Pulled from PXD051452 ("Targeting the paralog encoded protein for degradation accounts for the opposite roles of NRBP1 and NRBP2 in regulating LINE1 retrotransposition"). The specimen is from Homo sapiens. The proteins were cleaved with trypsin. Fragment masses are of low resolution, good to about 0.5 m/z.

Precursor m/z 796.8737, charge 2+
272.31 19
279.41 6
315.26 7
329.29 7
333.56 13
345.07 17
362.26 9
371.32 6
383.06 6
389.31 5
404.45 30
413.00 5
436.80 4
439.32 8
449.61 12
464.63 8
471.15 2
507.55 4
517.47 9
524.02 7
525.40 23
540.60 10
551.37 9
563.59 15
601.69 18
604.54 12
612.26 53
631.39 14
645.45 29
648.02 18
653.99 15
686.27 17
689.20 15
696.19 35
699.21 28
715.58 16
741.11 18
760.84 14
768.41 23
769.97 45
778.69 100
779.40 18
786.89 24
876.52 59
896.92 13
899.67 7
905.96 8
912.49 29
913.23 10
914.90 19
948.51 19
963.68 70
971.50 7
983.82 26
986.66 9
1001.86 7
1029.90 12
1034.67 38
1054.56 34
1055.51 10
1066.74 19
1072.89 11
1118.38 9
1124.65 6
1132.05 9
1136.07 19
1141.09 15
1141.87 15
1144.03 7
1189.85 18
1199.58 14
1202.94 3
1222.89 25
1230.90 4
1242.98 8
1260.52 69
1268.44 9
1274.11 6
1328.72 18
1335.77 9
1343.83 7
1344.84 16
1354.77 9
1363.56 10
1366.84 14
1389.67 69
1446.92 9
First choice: [+26.0157]-AEGSSTASSGSQLAEGK
Estimated probability: 85%
Alternative assignments: none in contention
Modified residues: an acetaldehyde adduct on the N-terminus
Backbone bonds with an ion: 11 of 16
Protein match: Constitutive coactivator of PPAR-gamma-like protein 1 (FAM120A, Q9NZB2)
Residues: 503-519
Neutral mass: 1591.733 Da
Order not fixed by the main ion series: A1-E2, G3-S4, S5-T6, S9-S11
Peak labels:
963.68: y10
1389.67: b15
1260.52: b14
876.52: y9
612.26: y13^2 or b7-18
1034.67: y11
404.45: y4
645.45: y6
1222.89: y13
948.51: b11
1366.84: y15
1446.92: b16
517.47: y5
315.26: y3-18
371.32: b4